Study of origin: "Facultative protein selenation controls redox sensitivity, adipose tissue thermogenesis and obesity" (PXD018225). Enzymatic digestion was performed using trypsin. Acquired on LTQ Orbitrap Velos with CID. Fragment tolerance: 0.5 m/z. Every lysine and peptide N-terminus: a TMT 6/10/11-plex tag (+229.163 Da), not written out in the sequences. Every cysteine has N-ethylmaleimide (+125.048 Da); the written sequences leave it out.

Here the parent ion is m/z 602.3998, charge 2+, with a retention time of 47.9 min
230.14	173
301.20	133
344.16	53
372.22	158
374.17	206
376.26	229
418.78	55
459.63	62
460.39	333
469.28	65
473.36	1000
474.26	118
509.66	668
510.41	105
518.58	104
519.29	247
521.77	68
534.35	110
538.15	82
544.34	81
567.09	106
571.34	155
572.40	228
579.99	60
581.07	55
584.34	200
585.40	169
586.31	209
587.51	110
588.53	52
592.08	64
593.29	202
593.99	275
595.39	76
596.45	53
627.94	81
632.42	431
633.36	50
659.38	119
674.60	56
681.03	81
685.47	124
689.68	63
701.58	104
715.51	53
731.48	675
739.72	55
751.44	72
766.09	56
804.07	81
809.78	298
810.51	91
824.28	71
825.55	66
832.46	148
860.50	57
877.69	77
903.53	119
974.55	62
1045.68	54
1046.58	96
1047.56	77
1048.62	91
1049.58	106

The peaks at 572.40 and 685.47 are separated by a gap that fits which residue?
For a gap of 113.07, the match is leucine or isoleucine (L/I), with residue mass 113.08.

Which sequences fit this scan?
AAFLVPK (99%)

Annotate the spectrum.
y1 376.26, y2 473.36, y3 572.40, y4 685.47, y5 832.46, y6 903.53, b1 301.20, b2 372.22, b3 519.29, b4 632.42, b5 731.48, b6-H2O 810.51, a2 344.16, prec-H2O^2 593.29, y2 M+1 474.26, b4 M+1 633.36

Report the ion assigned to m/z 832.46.
Ion: y5. m/z: 832.46. Corresponds to the last 5 residues (FLVPK), charge 1+.

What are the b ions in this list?
b1, b2, b3, b4 and b5.